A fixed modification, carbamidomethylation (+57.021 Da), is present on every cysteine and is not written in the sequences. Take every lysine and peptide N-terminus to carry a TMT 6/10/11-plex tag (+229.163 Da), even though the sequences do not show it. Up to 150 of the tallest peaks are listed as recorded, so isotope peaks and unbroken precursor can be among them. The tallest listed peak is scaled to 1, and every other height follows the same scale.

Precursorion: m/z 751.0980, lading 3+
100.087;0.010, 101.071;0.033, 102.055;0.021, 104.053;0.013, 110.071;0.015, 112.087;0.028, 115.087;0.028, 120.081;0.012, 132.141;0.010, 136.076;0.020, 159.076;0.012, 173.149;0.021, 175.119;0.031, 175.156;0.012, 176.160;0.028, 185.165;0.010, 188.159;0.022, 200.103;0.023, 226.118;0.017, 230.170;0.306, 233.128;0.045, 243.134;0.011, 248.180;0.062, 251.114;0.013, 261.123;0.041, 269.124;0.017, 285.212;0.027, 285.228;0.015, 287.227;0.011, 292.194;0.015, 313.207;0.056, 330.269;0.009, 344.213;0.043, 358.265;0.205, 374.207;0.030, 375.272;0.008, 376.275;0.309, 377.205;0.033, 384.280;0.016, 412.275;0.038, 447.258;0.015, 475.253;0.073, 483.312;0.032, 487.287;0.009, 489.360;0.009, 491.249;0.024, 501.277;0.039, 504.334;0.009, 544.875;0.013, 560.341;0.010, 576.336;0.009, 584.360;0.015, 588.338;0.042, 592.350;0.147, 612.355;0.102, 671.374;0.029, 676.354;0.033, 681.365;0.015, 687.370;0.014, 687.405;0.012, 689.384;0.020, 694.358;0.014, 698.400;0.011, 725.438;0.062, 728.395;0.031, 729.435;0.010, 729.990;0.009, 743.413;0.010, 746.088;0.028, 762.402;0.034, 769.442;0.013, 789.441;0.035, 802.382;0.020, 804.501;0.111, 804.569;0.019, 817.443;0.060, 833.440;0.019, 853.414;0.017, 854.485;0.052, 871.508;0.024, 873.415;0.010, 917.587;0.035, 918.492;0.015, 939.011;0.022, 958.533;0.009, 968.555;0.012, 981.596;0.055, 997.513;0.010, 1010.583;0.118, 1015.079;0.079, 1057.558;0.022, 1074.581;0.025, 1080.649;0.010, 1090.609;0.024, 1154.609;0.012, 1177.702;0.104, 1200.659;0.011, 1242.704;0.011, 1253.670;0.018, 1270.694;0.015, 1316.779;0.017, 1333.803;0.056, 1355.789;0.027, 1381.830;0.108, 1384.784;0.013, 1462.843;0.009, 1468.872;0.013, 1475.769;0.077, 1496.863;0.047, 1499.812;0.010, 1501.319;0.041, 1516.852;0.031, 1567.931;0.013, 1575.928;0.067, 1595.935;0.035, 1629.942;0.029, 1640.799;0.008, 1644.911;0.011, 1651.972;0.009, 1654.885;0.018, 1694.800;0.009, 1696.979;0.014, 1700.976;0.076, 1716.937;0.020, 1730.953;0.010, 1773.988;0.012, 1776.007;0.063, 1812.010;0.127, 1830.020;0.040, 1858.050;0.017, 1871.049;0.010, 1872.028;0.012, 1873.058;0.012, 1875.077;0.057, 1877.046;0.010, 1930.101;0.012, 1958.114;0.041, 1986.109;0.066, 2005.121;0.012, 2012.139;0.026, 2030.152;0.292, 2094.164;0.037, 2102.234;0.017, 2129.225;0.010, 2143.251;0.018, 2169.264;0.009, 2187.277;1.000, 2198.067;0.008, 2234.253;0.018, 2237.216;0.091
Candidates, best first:
1. M[Oxidation]VAELERPYILVTDK (0.99)
Modified residues: oxidation on M1 | Molecular formula: C96[13C]8H173N21[15N]2O29S | Mass error: +1.0 ppm | Backbone bonds with an ion: 11 of 14 | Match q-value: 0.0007
Annotated peaks:
- 376.275: y1+
- 592.350: y3+
- 804.501: y5+
- 917.587: y6+
- 1080.649: y7+
- 1177.702: y8+
- 1333.803: y9+
- 1462.843: y10+
- 1575.928: y11+
- 1776.007: y13+
- 1875.077: y14+
- 377.205: b1+
- 676.354: b4+
- 789.441: b5+
- 1074.581: b7+
- 358.265: y1-H2O+
- 1316.779: y9-NH3+
- 1858.050: y14-NH3+
- 412.275: b2-CH4SO+
- 483.312: b3-CH4SO+
- 612.355: b4-CH4SO+
- 725.438: b5-CH4SO+
- 854.485: b6-CH4SO+
- 1010.583: b7-CH4SO+
- 1057.558: b7-NH3+
- 1154.609: b8-NH3+
- 1270.694: b9-CH4SO+
- 1496.863: b11-CH4SO+
- 1595.935: b12-CH4SO+
- 1696.979: b13-CH4SO+
- 1812.010: b14-CH4SO+
- 374.207: PYI internal
- 487.287: PYIL internal
- 687.405: PYILVT internal
- 102.055: imm E
- 104.053: imm M
- 112.087: imm R-NH3
- 136.076: imm Y
- 230.170: tag ion

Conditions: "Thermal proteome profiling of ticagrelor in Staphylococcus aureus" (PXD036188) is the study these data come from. Sampled organism(s): Staphylococcus aureus. The sample: tmt mix: ticagrelor doses and temperatures (2D thermal proteome profiling). Proteins were digested with trypsin. Acquired on Q Exactive.